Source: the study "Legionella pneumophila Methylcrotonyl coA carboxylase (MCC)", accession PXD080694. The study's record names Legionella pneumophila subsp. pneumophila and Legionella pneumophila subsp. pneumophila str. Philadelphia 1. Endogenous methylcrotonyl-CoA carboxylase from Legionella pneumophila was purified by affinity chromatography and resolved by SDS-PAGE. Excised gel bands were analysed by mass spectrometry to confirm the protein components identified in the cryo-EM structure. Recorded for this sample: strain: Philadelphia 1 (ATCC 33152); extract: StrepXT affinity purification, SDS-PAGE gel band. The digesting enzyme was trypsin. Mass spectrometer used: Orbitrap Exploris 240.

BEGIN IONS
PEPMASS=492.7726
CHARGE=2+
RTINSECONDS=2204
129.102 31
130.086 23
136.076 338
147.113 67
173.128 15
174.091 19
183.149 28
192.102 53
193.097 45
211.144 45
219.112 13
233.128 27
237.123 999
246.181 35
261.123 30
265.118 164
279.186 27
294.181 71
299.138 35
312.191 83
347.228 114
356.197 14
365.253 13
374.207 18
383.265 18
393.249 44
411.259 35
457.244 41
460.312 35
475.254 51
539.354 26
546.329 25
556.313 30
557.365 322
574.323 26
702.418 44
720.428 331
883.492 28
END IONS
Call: TYYPLTVK [0.99]
PTMs: none; Elemental formula: C48H73N9O13; Calculated mass: 983.5328 Da; Precursor mass error: -2.2 ppm; Matched intensity: 88%; Bonds covered: 7 of 7; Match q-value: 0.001; Taxon: Legionella pneumophila
Peaks accounted for: 129.102: y(1)-H2O; 130.086: y(1)-NH3; 136.076: immonium Y; 147.113: y(1); 183.149: int PL-CO; 211.144: int PL; 233.128: int YP-CO; 237.123: a(2); 246.181: y(2); 261.123: int YP; 265.118: b(2); 279.186: y(5)++; 294.181: int PLT-H2O; 312.191: int PLT; 347.228: y(3); 374.207: int YPL; 411.259: int PLTV; 460.312: y(4); 475.254: int YPLT; 539.354: y(5)-H2O; 557.365: y(5); 702.418: y(6)-H2O; 720.428: y(6); 883.492: y(7)